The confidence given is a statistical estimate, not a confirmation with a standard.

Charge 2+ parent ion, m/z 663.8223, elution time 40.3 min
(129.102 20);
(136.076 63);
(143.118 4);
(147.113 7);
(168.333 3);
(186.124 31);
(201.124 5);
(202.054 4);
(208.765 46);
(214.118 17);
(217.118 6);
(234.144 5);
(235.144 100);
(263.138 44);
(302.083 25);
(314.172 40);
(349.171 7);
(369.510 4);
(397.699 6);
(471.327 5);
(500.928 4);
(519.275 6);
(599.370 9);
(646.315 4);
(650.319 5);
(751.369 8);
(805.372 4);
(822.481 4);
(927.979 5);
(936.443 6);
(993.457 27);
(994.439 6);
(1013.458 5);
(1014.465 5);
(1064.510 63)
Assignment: YVAGGQTMAVDSK [very strong]
Calculated mass: 1325.6286 Da
Share of listed intensity explained: 61%
Protein: dextransucrase (BSQ49_11535, A0A3S6QRM1)
Precursor neutral mass: 1325.630 Da
Order not fixed by the main ion series: Y1-V2, G5-Q6, A9-V10
Peak labels: 129.102 [y1-H2O], 136.076 [imm Y], 147.113 [y1], 217.118 [y2-NH3], 234.144 [y2], 235.144 [a2], 263.138 [b2], 349.171 [y3], 519.275 [y5], 650.319 [y6], 751.369 [y7], 936.443 [y9], 993.457 [y10], 1064.510 [y11]

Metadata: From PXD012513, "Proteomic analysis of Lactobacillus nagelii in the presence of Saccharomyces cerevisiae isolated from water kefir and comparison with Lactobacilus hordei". The sample: organism: Liquorilactobacillus hordei; strain: TMW 1.1822; material: whole culture cells; treatment: none (single culture); time: 10 hour; medium: water kefir medium. The sample was digested using trypsin. Precursors were fragmented using HCD; instrument: Q Exactive HF.